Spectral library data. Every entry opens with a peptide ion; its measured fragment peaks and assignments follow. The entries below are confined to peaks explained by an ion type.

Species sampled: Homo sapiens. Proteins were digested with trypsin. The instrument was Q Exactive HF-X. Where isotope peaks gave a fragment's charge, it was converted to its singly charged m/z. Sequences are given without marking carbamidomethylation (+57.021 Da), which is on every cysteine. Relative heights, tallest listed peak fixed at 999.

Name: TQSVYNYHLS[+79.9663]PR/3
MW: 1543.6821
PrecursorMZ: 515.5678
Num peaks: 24
212.103 63 b(2)-H2O
230.114 251 b(2)
250.119 40 int. YN-CO
272.172 999 y(2)
278.114 131 int. YN
296.173 44 y(5)-H3PO4^2+
299.136 37 b(3)-H2O
341.193 84 y(3)-H3PO4
345.160 39 y(5)^2+
426.696 41 y(6)^2+
434.722 43 y(7)-H3PO4^2+
439.171 41 y(3)
454.278 312 y(4)-H3PO4
552.259 45 y(4)
591.337 258 y(5)-H3PO4
658.302 42 y(10)^2+
689.317 77 y(5)
754.402 184 y(6)-H3PO4
852.384 52 y(6)
868.451 171 y(7)-H3PO4
966.423 94 y(7)
1031.503 689 y(8)-H3PO4
1129.490 213 y(8)
1217.611 232 y(10)-H3PO4
Reliability: 0.99